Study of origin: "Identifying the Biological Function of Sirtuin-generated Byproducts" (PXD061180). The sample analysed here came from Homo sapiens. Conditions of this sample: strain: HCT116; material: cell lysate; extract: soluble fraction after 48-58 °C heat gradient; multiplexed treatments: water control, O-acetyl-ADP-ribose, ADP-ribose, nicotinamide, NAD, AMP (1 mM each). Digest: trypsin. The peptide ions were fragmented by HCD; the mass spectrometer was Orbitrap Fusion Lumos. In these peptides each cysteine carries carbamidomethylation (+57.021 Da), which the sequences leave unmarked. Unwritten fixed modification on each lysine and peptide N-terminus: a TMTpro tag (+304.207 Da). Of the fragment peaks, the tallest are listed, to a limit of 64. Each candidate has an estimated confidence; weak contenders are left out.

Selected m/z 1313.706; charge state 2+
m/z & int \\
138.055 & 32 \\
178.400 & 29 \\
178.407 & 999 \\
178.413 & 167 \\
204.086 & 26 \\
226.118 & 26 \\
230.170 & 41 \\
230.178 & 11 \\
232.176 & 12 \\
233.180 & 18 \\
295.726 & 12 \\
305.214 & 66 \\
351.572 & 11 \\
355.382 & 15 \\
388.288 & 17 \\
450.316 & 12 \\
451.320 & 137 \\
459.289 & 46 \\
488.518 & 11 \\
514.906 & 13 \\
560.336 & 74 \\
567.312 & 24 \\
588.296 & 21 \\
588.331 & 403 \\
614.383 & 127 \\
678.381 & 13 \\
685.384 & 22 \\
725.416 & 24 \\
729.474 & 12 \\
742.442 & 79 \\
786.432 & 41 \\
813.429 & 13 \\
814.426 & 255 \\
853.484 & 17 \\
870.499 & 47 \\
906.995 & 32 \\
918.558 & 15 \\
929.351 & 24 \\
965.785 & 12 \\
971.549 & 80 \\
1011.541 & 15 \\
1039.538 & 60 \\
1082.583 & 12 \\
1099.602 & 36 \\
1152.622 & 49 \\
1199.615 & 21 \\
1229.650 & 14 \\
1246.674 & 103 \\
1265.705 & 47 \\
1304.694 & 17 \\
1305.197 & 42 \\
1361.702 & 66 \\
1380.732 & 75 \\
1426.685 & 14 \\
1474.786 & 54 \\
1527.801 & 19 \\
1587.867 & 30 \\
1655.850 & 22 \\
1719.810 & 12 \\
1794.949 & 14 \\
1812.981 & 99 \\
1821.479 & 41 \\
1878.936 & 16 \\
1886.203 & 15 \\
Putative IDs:
1. PGEPEPQILDFQTQQYK, firm
PTMs: only the fixed ones
Molecular formula: C107[13C]14H186N24[15N]4O36
Share of listed intensity explained: 57%
Bonds covered: 14 of 16
Protein match: Peroxisomal acyl-coenzyme A oxidase 1 (ACOX1, Q15067)
Position in protein: 314-330
Order taken from the database: P1-G2, P6-Q7
Identified fragments: {"b3": 588.331, "b5": 814.426, "y1": 451.320, "y2": 614.383, "y7": 1246.674, "y12": 1812.981, "y5": 971.549, "y3": 742.442, "b10": 1380.732, "a3": 560.336, "tag ion": 305.214, "y8": 1361.702, "b7": 1039.538, "y9": 1474.786, "b8": 1152.622, "b9": 1265.705, "y4": 870.499, "b2": 459.289, "parent-NH3++": 1305.197, "a5": 786.432, "y6": 1099.602, "y12++": 906.995, "y10": 1587.867, "int(PQ)": 226.118, "int(PQILD)": 567.312, "y3-NH3": 725.416, "b12": 1655.850, "b4": 685.384, "b11": 1527.801, "parent-H2O++": 1304.694, "a7": 1011.541, "y7-NH3": 1229.650, "int(PEPQIL)": 678.381, "y6-NH3": 1082.583}